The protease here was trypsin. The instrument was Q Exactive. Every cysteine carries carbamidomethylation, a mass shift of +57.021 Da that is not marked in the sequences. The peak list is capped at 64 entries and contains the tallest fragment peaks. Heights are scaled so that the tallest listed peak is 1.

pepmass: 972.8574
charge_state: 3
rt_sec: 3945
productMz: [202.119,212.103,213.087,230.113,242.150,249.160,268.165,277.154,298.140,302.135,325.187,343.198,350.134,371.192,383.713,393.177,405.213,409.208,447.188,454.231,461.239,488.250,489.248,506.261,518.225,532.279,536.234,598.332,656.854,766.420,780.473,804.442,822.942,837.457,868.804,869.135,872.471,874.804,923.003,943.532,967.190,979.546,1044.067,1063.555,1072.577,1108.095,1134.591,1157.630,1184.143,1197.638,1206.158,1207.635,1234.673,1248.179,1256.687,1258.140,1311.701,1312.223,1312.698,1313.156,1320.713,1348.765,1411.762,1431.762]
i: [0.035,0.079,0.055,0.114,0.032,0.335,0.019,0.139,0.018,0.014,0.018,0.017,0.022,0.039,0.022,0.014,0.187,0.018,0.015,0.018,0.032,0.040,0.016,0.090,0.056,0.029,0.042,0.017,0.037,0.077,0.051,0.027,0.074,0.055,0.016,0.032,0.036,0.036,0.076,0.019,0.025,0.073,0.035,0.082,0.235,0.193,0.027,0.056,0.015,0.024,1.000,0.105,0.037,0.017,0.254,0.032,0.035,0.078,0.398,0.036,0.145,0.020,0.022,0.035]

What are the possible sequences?
1) YIQTPVAGELTVGRPTVAPEAPAGPPATR [near certain, 99%]

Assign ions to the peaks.
QT-CO internal = 202.119, QT-H2O internal = 212.103, QT internal = 230.113, IQ internal = 242.150, a2 = 249.160, PVA internal = 268.165, b2 = 277.154, APE internal = 298.140, PVAG internal = 325.187, IQT internal = 343.198, AGEL internal = 371.192, y8++ = 383.713, b3 = 405.213, PVAGE internal = 454.231, b4-H2O = 488.250, b4 = 506.261, y11++ = 532.279, y6 = 598.332, y8 = 766.420, y17++ = 822.942, y9 = 837.457, y18++ = 872.471, y19++ = 923.003, p-NH3+++ = 967.190, y20++ = 979.546, y21++ = 1044.067, y11 = 1063.555, b10 = 1072.577, y23++ = 1108.095, y12 = 1134.591, y24++ = 1157.630, y25-NH3++ = 1197.638, y25++ = 1206.158, y26-NH3++ = 1248.179, y26++ = 1256.687, b13-H2O = 1311.701, y27++ = 1320.713, y15 = 1431.762